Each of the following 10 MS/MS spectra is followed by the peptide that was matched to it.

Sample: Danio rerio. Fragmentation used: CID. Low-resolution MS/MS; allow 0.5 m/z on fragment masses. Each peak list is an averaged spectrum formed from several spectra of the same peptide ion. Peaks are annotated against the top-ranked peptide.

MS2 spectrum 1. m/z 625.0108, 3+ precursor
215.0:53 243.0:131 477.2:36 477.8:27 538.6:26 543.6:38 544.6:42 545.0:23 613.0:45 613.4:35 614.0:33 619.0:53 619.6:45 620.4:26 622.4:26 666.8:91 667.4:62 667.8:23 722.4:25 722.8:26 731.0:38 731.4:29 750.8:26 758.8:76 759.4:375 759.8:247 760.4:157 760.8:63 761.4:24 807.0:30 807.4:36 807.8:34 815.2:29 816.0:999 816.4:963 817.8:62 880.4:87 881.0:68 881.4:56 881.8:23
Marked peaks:
477.2  y8++
666.8  y11++ +SYE
731.0  y12++ +Q
759.4  y13++ +G
816.0  y14++ +I
880.4  y15++ +E
243.0  b2+ +IE
Leading candidate: IEIGQSYENRPLNVLK
Confidence: 0.90
Molecular formula: C83H137N23O26
Monoisotopic mass: 1872.0105 Da
Intensity explained: 41%

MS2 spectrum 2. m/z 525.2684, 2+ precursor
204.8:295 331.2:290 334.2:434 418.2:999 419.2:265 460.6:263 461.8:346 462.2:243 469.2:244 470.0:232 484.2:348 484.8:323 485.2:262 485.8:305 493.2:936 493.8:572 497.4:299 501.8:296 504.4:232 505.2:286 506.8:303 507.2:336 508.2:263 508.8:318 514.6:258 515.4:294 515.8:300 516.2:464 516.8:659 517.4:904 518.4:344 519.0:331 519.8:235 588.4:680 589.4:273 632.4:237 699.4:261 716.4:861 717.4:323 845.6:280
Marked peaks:
331.2  y3+ +LAK
418.2  y4+ +S
517.4  y5+ +V
588.4  y6+ +A
716.4  y7+ +Q
845.6  y8+ +E
204.8  b2+ +M(ox)G
334.2  b3+ +E
462.2  b4+ +Q
632.4  b6+ +AV
699.4  y7-NH3+
505.2  a5+
516.2  p-H2O++
419.2  y4+ isotope
518.4  y5+ isotope
589.4  y6+ isotope
717.4  y7+ isotope
Leading candidate: M(ox)GEQAVSLAK
Confidence: 0.99
Molecular formula: C43H76N12O16S
Monoisotopic mass: 1048.5223 Da
Intensity explained: 48%

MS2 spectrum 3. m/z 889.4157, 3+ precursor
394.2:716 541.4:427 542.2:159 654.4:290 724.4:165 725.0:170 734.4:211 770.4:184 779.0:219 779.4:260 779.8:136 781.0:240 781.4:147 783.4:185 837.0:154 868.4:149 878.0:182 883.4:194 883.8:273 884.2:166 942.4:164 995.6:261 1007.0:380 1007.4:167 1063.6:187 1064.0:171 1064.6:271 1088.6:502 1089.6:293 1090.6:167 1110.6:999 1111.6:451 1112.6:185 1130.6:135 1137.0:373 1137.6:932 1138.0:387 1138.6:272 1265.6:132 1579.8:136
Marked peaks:
394.2  y3+ +SC(cam)K
541.4  y4+ +F
654.4  y5+ +L
783.4  y6+ +E
1088.6  y9+ +SM(ox)A
779.0  y14++
995.6  b9+
1110.6  b10+ +D
942.4  b18++
1007.0  b19++ +E
1063.6  b20++ +L
1137.0  b21++ +F
724.4  b14-H2O++
781.0  b15-H2O++
883.8  p-H2O+++
1089.6  y9+ isotope
1111.6  b10+ isotope
Leading candidate: LPAVEVQEEDPGNSLSM(ox)AELFSC(cam)K
Confidence: 0.90
Molecular formula: C113H180N28O42S2
Monoisotopic mass: 2665.2251 Da
Intensity explained: 55%

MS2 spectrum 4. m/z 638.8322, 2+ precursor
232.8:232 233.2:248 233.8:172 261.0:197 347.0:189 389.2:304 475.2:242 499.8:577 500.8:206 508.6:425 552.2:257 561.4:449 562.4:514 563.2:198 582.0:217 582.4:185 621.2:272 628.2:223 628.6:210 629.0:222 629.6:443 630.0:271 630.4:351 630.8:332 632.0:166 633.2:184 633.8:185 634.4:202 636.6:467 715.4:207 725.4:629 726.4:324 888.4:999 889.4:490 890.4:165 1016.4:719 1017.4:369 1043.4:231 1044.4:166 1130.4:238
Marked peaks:
475.2  y4+
562.4  y5+ +S
725.4  y6+ +Y
888.4  y7+ +Y
1016.4  y8+ +Q
508.6  y8++
582.4  y9++ +F
261.0  b2+ +IF
389.2  b3+ +Q
552.2  b4+ +Y
715.4  b5+ +Y
1043.4  b8+ +SQL
1130.4  b9+ +S
233.2  a2+
629.6  p-H2O++
726.4  y6+ isotope
889.4  y7+ isotope
1017.4  y8+ isotope
1044.4  b8+ isotope
Leading candidate: IFQYYSQLSK
Confidence: 0.99
Molecular formula: C61H89N13O17
Monoisotopic mass: 1275.6499 Da
Intensity explained: 57%

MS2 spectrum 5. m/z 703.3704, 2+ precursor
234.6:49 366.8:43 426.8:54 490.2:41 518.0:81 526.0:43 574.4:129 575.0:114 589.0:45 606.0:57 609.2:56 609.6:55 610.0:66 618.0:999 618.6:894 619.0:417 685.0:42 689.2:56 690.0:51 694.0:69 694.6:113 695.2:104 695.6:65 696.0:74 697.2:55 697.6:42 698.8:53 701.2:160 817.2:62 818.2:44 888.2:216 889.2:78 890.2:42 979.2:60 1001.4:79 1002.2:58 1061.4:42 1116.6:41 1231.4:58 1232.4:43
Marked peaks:
526.0  y4+
689.2  y5+ +Y
817.2  y6+ +Q
888.2  y7+ +A
1001.4  y8+ +L
618.0  y10++ +PH
518.0  b5+
589.0  b6+ +A
979.2  b9+ +QYV
1116.6  b10+ +H
1231.4  b11+ +D
695.2  p-NH3++
889.2  y7+ isotope
1232.4  b11+ isotope
Leading candidate: GIPHLAQYVHDR
Confidence: 0.99
Molecular formula: C63H96N20O17
Monoisotopic mass: 1404.7262 Da
Intensity explained: 41%

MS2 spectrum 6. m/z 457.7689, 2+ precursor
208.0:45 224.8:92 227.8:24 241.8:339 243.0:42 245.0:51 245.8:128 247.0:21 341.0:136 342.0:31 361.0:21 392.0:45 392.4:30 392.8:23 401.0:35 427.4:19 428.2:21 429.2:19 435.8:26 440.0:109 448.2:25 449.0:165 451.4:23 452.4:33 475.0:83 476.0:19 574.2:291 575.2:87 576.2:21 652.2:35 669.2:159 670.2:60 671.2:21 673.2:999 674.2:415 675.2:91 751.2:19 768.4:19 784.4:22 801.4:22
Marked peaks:
245.8  y2+ +VK
361.0  y3+ +D
475.0  y4+ +N
574.2  y5+ +V
673.2  y6+ +V
801.4  y7+ +Q
401.0  y7++
241.8  b2+ +LQ
341.0  b3+ +V
440.0  b4+ +V
669.2  b6+ +ND
224.8  b2-NH3+
652.2  b6-NH3+
751.2  b7-NH3+
476.0  y4+ isotope
575.2  y5+ isotope
670.2  b6+ isotope
674.2  y6+ isotope
Leading candidate: LQVVNDVK
Confidence: 0.99
Molecular formula: C40H71N11O13
Monoisotopic mass: 913.5233 Da
Intensity explained: 79%

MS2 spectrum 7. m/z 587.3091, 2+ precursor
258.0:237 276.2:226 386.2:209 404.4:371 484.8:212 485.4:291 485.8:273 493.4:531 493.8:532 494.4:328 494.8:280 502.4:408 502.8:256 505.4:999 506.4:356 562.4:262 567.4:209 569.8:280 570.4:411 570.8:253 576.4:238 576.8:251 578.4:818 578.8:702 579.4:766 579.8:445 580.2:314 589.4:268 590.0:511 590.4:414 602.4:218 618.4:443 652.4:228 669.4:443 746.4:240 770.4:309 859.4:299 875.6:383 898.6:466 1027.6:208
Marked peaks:
276.2  y2+ +EK
404.4  y3+ +Q
505.4  y4+ +T
618.4  y5+ +L
746.4  y6+ +Q
875.6  y7+ +E
502.4  y8++ +Q
669.4  b6+
770.4  b7+ +T
898.6  b8+ +Q
1027.6  b9+ +E
652.4  b6-NH3+
578.4  p-H2O++
506.4  y4+ isotope
Leading candidate: GLQEQLTQEK
Confidence: 0.99
Molecular formula: C49H84N14O19
Monoisotopic mass: 1172.6037 Da
Intensity explained: 40%

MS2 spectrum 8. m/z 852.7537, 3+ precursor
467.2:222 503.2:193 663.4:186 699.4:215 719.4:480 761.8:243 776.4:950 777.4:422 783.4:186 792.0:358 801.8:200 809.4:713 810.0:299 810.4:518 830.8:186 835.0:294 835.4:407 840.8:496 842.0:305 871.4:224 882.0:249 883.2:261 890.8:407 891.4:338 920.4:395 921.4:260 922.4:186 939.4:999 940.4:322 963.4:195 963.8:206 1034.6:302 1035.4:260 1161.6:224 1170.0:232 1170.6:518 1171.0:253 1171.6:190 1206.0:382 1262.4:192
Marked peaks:
503.2  y5+
719.4  y7+ +SE
776.4  y8+ +G
939.4  y9+ +Y
761.8  y15++
699.4  b6+
871.4  b8+ +TA
1034.6  b9+ +Y
809.4  b15++
890.8  b16++ +Y
963.4  b18++ +GS
1170.0  b22++
1206.0  b23++ +A
467.2  b4-H2O+
783.4  b7-NH3+
882.0  b16-H2O++
777.4  y8+ isotope
940.4  y9+ isotope
Leading candidate: EQINTLTAYLDAGQVYGSEDGLAK
Confidence: 0.90
Molecular formula: C111H174N28O41
Monoisotopic mass: 2555.2391 Da
Intensity explained: 52%

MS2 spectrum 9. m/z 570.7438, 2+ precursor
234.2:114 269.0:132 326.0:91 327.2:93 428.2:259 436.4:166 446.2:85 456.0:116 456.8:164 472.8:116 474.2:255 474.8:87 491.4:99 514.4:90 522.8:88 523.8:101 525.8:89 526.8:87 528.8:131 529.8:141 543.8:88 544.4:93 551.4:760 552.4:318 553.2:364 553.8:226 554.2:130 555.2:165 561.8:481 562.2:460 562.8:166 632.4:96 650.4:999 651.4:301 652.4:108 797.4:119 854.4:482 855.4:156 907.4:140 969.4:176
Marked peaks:
234.2  y2+ +SK
436.4  y4+ +SD
551.4  y5+ +D
650.4  y6+ +V
797.4  y7+ +F
854.4  y8+ +G
969.4  y9+ +D
491.4  b5+
907.4  b9+
632.4  y6-H2O+
269.0  b3-H2O+
327.2  b4-NH3+
474.2  b5-NH3+
326.0  y6++ or b4-H2O+
561.8  p-H2O++
552.4  y5+ isotope
651.4  y6+ isotope
855.4  y8+ isotope
Leading candidate: NGDGFVDSDSK
Confidence: 0.99
Molecular formula: C46H69N13O21
Monoisotopic mass: 1139.4731 Da
Intensity explained: 60%

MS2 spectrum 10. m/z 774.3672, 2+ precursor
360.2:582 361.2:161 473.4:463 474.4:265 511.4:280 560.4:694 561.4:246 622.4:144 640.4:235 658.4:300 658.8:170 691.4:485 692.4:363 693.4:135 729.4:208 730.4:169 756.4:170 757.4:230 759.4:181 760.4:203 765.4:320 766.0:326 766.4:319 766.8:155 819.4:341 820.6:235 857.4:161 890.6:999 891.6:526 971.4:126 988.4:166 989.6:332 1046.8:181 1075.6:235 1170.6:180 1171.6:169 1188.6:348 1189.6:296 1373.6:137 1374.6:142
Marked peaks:
360.2  y3+ +GQR
473.4  y4+ +L
560.4  y5+ +S
691.4  y6+ +M
819.4  y7+ +Q
890.6  y8+ +A
989.6  y9+ +V
1046.8  y10+ +G
658.4  b6+
729.4  b7+ +A
857.4  b8+ +Q
988.4  b9+ +M
1075.6  b10+ +S
1188.6  b11+ +L
1373.6  b13+ +GQ
640.4  b6-H2O+
971.4  b9-NH3+
1170.6  b11-H2O+
765.4  p-H2O++
361.2  y3+ isotope
561.4  y5+ isotope
891.6  y8+ isotope
1189.6  b11+ isotope
1374.6  b13+ isotope
Leading candidate: GWEEGVAQMSLGQR
Confidence: 0.99
Molecular formula: C65H102N20O22S
Monoisotopic mass: 1546.7198 Da
Intensity explained: 69%